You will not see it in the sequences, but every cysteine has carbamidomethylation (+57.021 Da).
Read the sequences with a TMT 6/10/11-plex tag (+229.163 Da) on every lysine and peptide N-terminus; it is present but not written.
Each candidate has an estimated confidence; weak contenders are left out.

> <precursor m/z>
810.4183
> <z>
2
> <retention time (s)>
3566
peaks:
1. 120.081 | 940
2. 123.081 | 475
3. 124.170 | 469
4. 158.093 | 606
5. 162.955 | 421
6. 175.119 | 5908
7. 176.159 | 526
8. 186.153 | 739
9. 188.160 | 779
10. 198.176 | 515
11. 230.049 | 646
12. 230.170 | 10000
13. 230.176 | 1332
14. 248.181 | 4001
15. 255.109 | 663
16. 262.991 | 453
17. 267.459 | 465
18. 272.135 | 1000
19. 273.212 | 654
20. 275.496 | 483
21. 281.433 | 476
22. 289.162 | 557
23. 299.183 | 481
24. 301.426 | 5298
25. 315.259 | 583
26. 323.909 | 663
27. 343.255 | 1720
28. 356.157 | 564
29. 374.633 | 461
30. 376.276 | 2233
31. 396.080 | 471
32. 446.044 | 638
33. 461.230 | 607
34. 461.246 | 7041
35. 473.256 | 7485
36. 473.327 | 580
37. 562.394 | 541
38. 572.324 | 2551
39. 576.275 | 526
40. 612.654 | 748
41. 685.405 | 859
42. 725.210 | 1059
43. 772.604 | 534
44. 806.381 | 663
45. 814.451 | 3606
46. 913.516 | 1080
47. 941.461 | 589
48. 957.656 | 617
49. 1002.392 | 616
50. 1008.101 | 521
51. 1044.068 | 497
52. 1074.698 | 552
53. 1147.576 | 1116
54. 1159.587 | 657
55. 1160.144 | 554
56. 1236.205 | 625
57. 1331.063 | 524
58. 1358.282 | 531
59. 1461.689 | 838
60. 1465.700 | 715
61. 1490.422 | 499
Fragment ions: 230.170 -> whole tag, 473.256 -> b3+, 461.246 -> y4+, 175.119 -> y1+, 814.451 -> b6+, 572.324 -> b4+, 1147.576 -> y10+, 913.516 -> b7+, 272.135 -> y2-NH3+, 685.405 -> b5+, 806.381 -> y7+, 1159.587 -> b9+, 273.212 -> a1+, 158.093 -> y1-NH3+, 289.162 -> y2+, 576.275 -> y5+
ID: AGDVIEVMDATNR
Confidence: 0.99
Molecular formula: C64[13C]4H115N18[15N]O24S | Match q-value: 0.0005 | Source protein: Rho guanine nucleotide exchange factor 4 (Arhgef4, Q7TNR9)

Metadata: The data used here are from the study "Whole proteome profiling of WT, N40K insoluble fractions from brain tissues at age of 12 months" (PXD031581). Biological source: Mus musculus. Conditions of this sample: run type: fraction series; material: hippocampus; time: 12 months of age; extract: RIPA-insoluble fraction (8 M urea, 2% SDS); tmt mix: wild type and N40K transgenic; fraction: 32. Peptides were produced with trypsin as the protease. The instrument in this experiment was Q Exactive HF; ions were fragmented by HCD.